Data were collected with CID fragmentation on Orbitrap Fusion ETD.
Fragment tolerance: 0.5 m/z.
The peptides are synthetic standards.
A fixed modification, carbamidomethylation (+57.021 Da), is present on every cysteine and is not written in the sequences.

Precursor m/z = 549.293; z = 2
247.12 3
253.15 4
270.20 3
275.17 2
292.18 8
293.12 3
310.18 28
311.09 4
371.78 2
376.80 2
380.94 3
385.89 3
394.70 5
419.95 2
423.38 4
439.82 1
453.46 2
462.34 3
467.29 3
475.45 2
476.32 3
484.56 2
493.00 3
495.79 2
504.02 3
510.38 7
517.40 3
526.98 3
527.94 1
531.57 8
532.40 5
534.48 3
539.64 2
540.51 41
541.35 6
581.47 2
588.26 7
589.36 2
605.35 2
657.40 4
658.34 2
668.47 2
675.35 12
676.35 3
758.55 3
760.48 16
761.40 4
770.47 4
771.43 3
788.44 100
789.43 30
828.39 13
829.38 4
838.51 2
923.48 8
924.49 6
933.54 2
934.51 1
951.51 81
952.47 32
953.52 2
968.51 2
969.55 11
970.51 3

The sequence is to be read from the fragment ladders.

The neutral mass of the precursor (m/z 549.293, 2+) is 1096.571 Da.

y fragments, read from the C-terminus, starting with one water and one proton (19.018):
y2 310.18: +291.16 = possibly C(+57.02) + M, or K/Q + Y (order not shown)
y3 423.38: +113.20 = L/I
y4 510.38: +87.00 = S
y6 668.47: +158.09 = possibly A + S, or G + T (order not shown)
y7 828.39: +159.92 = C(+57.02)
Intact peptide (MH+) less the final y ion: 269.19 = possibly L/I + R (order not shown)

b series read N-terminus first; origin at a proton (1.007):
b2 270.20: +269.19 = possibly L/I + R (order not shown)
b4 517.40: +247.20 = possibly C(+57.02) + S (order not shown)
b5 588.26: +70.86 = A
b6 675.35: +87.09 = S
b7 788.44: +113.09 = L/I
b8 951.51: +163.07 = Y
(MH+ - H2O) less the final b ion: 128.06 = K/Q

The complement of y 668.47 lies 87.28 from b 517.40: S

Combined: [gap 269.19]CSASLY(K/Q). These steps give only the mass of each gap. L is written for L/I.

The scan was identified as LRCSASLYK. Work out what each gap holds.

LR accounts for the 269.19 gap (calc. 269.185).
Calculated mass 1096.570 Da; observed 1096.571 Da.

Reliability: almost certain
Peak assignments: 253.15 is b2-NH3 | 270.20 is b2 | 292.18 is y2-H2O | 310.18 is y2 | 423.38 is y3 | 510.38 is y4 | 517.40 is b4 | 540.51 is prec-H2O++ | 588.26 is b5 | 589.36 is b5 13C | 657.40 is b6-H2O | 668.47 is y6 | 675.35 is b6 | 676.35 is b6 13C | 760.48 is a7 | 770.47 is b7-H2O | 788.44 is b7 | 789.43 is b7 13C | 828.39 is y7 | 829.38 is y7 13C | 923.48 is a8 | 933.54 is b8-H2O | 951.51 is b8 | 952.47 is b8 13C